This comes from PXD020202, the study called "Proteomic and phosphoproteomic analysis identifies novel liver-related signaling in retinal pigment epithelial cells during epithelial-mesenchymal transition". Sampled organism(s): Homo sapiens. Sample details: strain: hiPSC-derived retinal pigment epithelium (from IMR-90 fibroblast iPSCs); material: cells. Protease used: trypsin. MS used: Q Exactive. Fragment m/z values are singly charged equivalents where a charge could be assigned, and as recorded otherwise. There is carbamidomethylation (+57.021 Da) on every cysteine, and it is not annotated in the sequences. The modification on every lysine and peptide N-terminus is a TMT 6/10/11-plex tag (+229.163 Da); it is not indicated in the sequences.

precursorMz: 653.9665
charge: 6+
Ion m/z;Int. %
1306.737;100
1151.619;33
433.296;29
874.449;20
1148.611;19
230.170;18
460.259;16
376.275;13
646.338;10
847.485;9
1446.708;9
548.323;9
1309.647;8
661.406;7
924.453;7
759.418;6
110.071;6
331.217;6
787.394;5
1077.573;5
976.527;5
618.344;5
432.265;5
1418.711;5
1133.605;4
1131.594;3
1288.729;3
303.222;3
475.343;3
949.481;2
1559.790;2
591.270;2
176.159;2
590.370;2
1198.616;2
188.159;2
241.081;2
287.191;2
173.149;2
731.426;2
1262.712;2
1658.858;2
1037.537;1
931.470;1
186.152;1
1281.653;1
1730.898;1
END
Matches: {"CGSGPVHISGQHLVAVEEDAES(ph)EDEEEEDVK": "90%"}
Mods: phosphorylation on S22 | Formula: C154[13C]8H255N40[15N]2O66PS | Mass error: -0.1 ppm | Cleavages seen: 11 of 30 | From protein: Nucleophosmin (NPM1, P06748) | Position in protein: 104-134
Interpreted peaks:
ion	m/z
cleaved tag	230.17
y1	376.28
b12	1446.71
b11	1309.65
b7	924.45
immonium H	110.07
b6	787.39
a12	1418.71
y2	475.34
b13	1559.79
b4	591.27
y3	590.37
b14	1658.86
b8	1037.54
a11	1281.65